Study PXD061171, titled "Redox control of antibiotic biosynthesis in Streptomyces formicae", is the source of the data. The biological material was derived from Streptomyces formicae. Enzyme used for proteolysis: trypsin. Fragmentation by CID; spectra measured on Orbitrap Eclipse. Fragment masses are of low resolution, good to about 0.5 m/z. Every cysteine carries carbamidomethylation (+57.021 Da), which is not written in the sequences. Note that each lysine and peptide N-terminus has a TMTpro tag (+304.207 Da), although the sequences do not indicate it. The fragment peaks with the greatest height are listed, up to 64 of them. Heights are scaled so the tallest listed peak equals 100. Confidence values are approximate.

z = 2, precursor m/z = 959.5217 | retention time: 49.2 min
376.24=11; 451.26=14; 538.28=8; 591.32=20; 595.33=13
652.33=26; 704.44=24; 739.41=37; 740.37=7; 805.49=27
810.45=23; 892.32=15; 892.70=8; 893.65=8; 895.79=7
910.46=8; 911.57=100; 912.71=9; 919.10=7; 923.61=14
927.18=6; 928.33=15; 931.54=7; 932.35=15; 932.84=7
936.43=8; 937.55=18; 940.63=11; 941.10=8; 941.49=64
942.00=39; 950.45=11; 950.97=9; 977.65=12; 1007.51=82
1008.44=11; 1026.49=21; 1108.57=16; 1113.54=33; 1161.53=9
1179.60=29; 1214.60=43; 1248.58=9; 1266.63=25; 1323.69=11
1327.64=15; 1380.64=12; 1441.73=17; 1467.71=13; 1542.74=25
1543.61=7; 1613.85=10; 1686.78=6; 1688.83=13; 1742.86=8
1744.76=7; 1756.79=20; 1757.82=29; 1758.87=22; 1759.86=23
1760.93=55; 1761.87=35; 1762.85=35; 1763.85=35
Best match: ATNLTSDTASGGSK (99%)
PTMs: only the fixed ones
Formula: C67[13C]14H138N18[15N]4O30
Monoisotopic mass: 1917.0300 Da
Precursor mass error: -0.6 ppm
Bonds covered: 13 of 13
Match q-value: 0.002
Neutral mass: 1917.029 Da
Order not shown by the fragments: none
Fragment assignments:
- 911.57: y7+
- 1007.51: b7+
- 1214.60: y10+
- 739.41: y5+
- 1113.54: y9+
- 1179.60: b9+
- 805.49: b5+
- 652.33: y4+
- 1542.74: y13+
- 1266.63: b10+
- 704.44: b4+
- 810.45: y6+
- 1026.49: y8+
- 591.32: b3+
- 1441.73: y12+
- 1108.57: b8+
- 1327.64: y11+
- 451.26: y1+
- 595.33: y3+
- 1467.71: b13+
- 1380.64: b12+
- 950.45: precursor-H2O++
- 376.24: b1+
- 1008.44: b7+ isotope
- 1323.69: b11+
- 1248.58: b10-H2O+
- 1161.53: b9-H2O+
- 912.71: y7+ isotope
- 538.28: y2+
- 1543.61: y13+ isotope
- 740.37: y5+ isotope